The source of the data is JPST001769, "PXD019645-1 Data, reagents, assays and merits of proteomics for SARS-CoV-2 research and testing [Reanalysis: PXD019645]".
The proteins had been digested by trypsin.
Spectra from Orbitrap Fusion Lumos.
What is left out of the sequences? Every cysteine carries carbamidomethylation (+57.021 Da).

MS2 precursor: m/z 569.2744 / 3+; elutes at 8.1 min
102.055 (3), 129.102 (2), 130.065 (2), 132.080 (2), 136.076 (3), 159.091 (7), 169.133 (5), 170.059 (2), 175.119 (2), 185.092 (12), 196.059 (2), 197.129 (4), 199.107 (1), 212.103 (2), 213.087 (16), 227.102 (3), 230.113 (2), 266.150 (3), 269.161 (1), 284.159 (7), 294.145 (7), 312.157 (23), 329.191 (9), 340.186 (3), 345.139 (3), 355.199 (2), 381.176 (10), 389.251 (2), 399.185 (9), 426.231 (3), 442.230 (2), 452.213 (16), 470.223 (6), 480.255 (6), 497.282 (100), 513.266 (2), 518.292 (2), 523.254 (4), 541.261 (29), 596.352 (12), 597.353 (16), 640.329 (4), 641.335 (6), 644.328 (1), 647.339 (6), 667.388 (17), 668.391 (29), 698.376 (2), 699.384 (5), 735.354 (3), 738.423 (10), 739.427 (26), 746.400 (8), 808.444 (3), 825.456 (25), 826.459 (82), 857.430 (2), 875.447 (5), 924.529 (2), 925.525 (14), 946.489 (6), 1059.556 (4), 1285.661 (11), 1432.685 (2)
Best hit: WSM[Oxidation]PELAEVEENKK (90%)
Modifications: oxidation on M3 | Measured neutral mass: 1704.801 Da | Stretches of unproven order: W1-S2, P4-E5, N12-K14
What each peak is: 102.055 imm(E) | 129.102 y1-H2O | 159.091 imm(W) | 389.251 y3 | 518.292 y4 | 647.339 y5 | 746.400 y6 | 857.430 y7-H2O | 875.447 y7 | 946.489 y8 | 1059.556 y9 | 1285.661 y11 | 1432.685 y12